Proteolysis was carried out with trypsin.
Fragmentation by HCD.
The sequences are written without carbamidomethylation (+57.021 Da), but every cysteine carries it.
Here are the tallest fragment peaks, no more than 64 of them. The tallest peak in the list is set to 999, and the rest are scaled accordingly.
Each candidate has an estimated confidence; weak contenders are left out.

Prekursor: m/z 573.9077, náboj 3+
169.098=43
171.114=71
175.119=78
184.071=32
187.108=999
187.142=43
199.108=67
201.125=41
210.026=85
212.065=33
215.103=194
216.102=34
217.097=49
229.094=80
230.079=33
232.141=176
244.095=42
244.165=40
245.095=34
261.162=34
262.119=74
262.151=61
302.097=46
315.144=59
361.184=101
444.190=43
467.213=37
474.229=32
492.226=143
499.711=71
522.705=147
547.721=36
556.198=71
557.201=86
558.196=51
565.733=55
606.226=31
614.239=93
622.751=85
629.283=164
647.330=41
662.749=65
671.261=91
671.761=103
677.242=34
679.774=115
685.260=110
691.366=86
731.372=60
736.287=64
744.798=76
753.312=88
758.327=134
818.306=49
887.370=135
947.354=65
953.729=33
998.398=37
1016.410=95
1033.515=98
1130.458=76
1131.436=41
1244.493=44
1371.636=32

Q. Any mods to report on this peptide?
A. Negative.

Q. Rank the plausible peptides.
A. DVFNNNEEEHMEGR
Estimated confidence: 0.99

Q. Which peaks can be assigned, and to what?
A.
175.119: y1
187.108: a2
215.103: b2
229.094: int NN
232.141: y2
244.095: int NE
262.119: int FN
315.144: y5++
361.184: y3
444.190: y7++
492.226: y4
499.711: y8-H2O++
565.733: y9++
606.226: b10-NH3++
614.239: y10-NH3++
622.751: y10++
629.283: y5
671.261: b11-H2O++
671.761: b11-NH3++
679.774: y11++
736.287: b12-NH3++
744.798: b12++
753.312: y12++
758.327: y6
887.370: y7
998.398: y8-H2O
1016.410: y8
1130.458: y9
1244.493: y10